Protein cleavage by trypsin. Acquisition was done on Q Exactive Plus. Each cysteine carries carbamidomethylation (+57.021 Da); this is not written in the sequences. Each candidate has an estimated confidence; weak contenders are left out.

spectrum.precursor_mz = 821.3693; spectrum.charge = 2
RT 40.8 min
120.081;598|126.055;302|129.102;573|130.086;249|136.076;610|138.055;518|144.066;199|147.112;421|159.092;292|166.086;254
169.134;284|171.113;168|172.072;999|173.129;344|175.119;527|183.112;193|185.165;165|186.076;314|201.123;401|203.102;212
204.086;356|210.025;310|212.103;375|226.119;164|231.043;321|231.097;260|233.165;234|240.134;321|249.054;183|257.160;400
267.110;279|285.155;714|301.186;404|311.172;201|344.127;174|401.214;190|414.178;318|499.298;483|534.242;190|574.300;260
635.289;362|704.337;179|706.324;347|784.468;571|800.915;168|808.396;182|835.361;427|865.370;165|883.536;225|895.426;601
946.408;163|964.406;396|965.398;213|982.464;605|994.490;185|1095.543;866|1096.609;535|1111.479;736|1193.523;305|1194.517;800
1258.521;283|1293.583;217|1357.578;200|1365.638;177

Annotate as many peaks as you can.
| m/z | ion |
|---|---|
| 120.081 | imm(F) |
| 129.102 | y1-H2O |
| 130.086 | y1-NH3 |
| 147.112 | y1 |
| 172.072 | b2 |
| 257.160 | a3 |
| 285.155 | b3 |
| 534.242 | y4 |
| 635.289 | y5 |
| 706.324 | y6 |
| 835.361 | y7 |
| 946.408 | y8-H2O |
| 964.406 | y8 |
| 1111.479 | y9 |
| 1194.517 | y10-CH4SO |
| 1258.521 | y10 |
| 1293.583 | y11-CH4SO |
| 1357.578 | y11 |

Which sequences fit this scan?
1. GNIVM(+15.99)FEEATEEEK (firm)